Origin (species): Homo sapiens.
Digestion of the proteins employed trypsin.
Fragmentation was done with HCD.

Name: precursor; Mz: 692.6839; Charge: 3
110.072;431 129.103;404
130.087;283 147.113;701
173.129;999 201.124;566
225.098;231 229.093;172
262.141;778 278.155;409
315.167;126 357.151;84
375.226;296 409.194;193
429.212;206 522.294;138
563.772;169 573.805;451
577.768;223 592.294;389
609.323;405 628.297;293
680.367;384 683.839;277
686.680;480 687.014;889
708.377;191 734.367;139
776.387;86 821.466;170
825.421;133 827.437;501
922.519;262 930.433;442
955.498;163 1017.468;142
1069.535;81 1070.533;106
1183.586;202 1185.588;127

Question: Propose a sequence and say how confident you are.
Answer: RWTEIEDSHTLVTVMMK
Confidence in the match: very strong

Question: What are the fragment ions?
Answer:
m/z 110.07: immonium H
m/z 129.10: y1-18
m/z 130.09: y1-17
m/z 147.11: y1
m/z 173.13: int VT-28
m/z 201.12: int VT
m/z 225.10: int SH
m/z 278.16: y2
m/z 409.19: y3
m/z 573.81: y10^2
m/z 577.77: b9^2
m/z 592.29: y5-17
m/z 628.30: b10^2
m/z 686.68: prec-18^3
m/z 687.01: prec-17^3
m/z 708.38: y6
m/z 734.37: b12^2
m/z 776.39: b13-17^2
m/z 821.47: y7
m/z 825.42: b14-18^2
m/z 922.52: y8
m/z 930.43: b7
m/z 1017.47: b8

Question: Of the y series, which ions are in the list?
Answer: y1, y2, y3, y6, y7, y8 and y10.

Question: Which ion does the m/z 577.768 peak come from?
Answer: The ion at m/z 577.768 is b9^2, corresponding to the first 9 residues (RWTEIEDSH), charge 2+.